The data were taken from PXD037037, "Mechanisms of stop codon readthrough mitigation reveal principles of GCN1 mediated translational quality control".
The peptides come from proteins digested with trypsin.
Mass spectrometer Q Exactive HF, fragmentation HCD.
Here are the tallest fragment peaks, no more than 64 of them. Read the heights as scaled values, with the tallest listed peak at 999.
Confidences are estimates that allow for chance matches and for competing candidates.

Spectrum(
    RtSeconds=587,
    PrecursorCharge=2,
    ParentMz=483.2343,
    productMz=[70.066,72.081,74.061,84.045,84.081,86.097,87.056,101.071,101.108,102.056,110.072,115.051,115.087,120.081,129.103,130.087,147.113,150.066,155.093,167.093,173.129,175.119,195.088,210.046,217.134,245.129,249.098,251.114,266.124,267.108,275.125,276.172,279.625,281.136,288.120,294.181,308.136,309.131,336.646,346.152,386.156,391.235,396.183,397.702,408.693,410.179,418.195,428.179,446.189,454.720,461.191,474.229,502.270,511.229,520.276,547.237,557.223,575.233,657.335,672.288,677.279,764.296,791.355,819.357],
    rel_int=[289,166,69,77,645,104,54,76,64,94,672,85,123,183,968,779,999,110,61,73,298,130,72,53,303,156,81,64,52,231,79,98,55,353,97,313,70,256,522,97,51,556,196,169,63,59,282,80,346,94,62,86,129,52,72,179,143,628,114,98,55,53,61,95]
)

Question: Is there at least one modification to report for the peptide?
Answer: No, nothing to report.

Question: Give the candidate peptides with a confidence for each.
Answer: GGGHHEPFK
Assignment confidence: 99%
Alternatives: none found

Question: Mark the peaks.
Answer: 70.066 = immonium P; 84.045 = immonium E-H2O; 84.081 = immonium K-NH3; 87.056 = a2; 101.108 = immonium K; 102.056 = immonium E; 110.072 = immonium H; 115.051 = b2; 120.081 = immonium F; 129.103 = y1-H2O; 130.087 = y1-NH3; 147.113 = y1; 167.093 = internal GH-CO; 195.088 = internal GH; 217.134 = internal PF-CO; 245.129 = internal PF; 249.098 = internal HE-H2O; 267.108 = internal HE; 275.125 = internal HH; 276.172 = y2-H2O; 281.136 = a4; 288.120 = b6^2; 294.181 = y2; 309.131 = b4; 336.646 = b7^2; 391.235 = y3; 397.702 = y6^2; 410.179 = b8^2; 418.195 = a5; 428.179 = b5-H2O; 446.189 = b5; 454.720 = y8^2; 461.191 = internal GHHE; 474.229 = parent-H2O^2; 502.270 = y4-H2O; 511.229 = internal HEPF; 520.276 = y4; 547.237 = a6; 557.223 = b6-H2O; 575.233 = b6; 657.335 = y5; 672.288 = b7; 791.355 = a8; 819.357 = b8

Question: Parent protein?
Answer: NADH dehydrogenase [ubiquinone] 1 beta subcomplex subunit 3 (ndub-3, Q18095, Caenorhabditis elegans), residues 2 to 10.

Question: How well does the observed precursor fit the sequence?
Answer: The calculated m/z is 483.2330, so the error is +2.6 ppm.

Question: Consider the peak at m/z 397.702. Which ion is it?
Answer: m/z 397.702 = y6^2; the last 6 residues (HHEPFK), charge 2+.